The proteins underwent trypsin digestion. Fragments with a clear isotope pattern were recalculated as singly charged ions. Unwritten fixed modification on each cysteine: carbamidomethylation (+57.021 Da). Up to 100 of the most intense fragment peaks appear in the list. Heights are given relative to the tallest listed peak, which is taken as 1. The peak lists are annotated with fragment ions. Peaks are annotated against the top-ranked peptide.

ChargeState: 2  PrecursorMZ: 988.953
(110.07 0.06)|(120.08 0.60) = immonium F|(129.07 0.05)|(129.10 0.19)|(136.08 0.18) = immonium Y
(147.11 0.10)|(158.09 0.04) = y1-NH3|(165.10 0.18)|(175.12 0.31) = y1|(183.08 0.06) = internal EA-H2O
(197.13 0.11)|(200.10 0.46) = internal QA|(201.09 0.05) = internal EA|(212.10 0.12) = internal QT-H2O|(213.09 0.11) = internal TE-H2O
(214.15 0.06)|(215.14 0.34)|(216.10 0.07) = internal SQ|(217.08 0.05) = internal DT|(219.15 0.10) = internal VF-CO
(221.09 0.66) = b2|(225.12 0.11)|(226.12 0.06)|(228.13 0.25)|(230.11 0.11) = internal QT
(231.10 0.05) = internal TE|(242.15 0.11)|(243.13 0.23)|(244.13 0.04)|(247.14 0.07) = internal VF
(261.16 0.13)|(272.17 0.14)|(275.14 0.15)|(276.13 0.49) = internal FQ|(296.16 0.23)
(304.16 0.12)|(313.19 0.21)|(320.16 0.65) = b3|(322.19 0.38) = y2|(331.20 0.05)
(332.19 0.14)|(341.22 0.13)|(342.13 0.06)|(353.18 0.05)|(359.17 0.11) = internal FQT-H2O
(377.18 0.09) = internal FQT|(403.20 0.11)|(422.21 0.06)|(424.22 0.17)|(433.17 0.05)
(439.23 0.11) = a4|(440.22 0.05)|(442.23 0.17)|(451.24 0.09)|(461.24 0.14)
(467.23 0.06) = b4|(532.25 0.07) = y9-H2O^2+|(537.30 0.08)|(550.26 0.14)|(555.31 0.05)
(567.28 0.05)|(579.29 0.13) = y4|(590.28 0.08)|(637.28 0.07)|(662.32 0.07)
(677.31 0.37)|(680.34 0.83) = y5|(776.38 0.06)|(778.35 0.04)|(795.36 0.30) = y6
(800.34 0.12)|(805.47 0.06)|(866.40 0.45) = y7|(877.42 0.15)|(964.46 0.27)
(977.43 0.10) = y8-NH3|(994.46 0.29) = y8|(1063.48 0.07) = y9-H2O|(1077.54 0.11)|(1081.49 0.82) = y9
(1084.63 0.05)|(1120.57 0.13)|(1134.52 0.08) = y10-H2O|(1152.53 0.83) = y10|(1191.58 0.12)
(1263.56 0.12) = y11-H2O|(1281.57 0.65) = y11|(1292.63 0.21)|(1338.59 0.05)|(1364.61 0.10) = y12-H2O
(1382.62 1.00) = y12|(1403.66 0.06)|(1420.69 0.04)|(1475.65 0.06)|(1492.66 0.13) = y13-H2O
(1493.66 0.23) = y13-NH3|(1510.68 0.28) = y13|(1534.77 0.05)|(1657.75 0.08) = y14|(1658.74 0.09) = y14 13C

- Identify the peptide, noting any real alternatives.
  YGVFQTEASQADTQEFR, probability 0.99

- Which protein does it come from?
  Ectonucleoside triphosphate diphosphohydrolase 5 isoform X1 (LOC118274613, A0A9R0DTJ0, Spodoptera frugiperda), residues 307 to 323; it is shared, with other genes numbering 1.